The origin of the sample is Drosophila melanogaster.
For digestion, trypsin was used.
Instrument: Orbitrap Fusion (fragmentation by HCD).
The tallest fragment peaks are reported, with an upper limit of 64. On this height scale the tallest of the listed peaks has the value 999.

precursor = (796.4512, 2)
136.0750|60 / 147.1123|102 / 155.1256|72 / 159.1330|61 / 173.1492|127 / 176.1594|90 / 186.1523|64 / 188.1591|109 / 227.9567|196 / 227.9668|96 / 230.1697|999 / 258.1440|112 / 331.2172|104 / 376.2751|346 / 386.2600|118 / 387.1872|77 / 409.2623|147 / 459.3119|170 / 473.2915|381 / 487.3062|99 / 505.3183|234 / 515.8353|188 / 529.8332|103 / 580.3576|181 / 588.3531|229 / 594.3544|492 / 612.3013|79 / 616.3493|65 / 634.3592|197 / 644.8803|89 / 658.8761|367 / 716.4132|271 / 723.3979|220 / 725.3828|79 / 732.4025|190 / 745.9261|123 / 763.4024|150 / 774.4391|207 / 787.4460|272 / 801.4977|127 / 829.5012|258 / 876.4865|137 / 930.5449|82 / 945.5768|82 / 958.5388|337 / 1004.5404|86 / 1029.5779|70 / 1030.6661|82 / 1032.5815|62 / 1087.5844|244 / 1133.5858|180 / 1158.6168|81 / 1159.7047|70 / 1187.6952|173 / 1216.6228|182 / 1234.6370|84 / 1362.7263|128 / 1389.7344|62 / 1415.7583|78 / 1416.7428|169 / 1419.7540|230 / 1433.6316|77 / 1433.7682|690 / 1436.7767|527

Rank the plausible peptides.
TK(tmt)EQLEEEK(tmt) - 99%

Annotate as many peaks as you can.
376.28 = y1 | 505.32 = y2 | 634.36 = y3 | 763.40 = y4 | 876.49 = y5 | 1004.54 = y6 | 1133.59 = y7 | 745.93 = y8(2+) | 459.31 = b2 | 588.35 = b3 | 716.41 = b4 | 829.50 = b5 | 958.54 = b6 | 1087.58 = b7 | 1216.62 = b8 | 487.31 = y2-H2O | 616.35 = y3-H2O | 801.50 = a5 | 930.54 = a6 | 787.45 = parent-H2O(2+) | 230.17 = intact tag

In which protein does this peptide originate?
Troponin T, skeletal muscle (up, P19351), residues 168 to 176; the same sequence is also encoded elsewhere (other genes: 1).

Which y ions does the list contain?
y1, y2, y3, y4, y5, y6, y7 and y8.

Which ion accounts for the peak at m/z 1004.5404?
That peak, m/z 1004.5404, is y6: the last 6 residues (QLEEEK), charge 1+.